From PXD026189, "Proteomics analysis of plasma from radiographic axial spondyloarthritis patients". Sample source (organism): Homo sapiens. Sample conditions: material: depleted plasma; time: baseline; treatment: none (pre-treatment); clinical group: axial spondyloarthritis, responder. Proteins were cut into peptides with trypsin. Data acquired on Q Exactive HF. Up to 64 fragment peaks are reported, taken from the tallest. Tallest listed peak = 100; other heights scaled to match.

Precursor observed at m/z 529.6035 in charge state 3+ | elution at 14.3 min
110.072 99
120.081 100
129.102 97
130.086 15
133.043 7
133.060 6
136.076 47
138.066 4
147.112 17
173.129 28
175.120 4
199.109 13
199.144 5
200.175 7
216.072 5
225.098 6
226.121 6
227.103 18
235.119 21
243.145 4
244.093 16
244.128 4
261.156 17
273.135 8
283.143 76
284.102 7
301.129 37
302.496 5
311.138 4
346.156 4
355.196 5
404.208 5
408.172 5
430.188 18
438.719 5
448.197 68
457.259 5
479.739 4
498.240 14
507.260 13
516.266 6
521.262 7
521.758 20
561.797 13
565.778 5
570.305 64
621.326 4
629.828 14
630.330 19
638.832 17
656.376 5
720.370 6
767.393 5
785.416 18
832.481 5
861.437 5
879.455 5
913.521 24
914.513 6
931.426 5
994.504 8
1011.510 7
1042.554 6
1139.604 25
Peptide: FYHPEKED[-18.0106]GKLNK (likely, 80%)
Observed mass: 1585.789 Da
Fragment annotation:
m/z 147.112: y1
m/z 261.156: y2
m/z 656.376: y6
m/z 785.416: y7
m/z 913.521: y8
m/z 457.259: y8^2
m/z 1042.554: y9
m/z 1139.604: y10
m/z 570.305: y10^2
m/z 638.832: y11^2
m/z 720.370: y12^2
m/z 311.138: b2
m/z 448.197: b3
m/z 931.426: b7
m/z 129.102: y1-18
m/z 130.086: y1-17
m/z 243.145: y2-18
m/z 244.128: y2-17
m/z 767.393: y7-18
m/z 561.797: y10-17^2
m/z 629.828: y11-18^2
m/z 630.330: y11-17^2
m/z 430.188: b3-18
m/z 283.143: a2
m/z 199.109: internal-PE-28
m/z 227.103: internal-PE
m/z 235.119: internal-HP
m/z 273.135: internal-YH-28
m/z 301.129: internal-YH
m/z 355.196: internal-PEK
m/z 110.072: immonium H
m/z 120.081: immonium F
m/z 136.076: immonium Y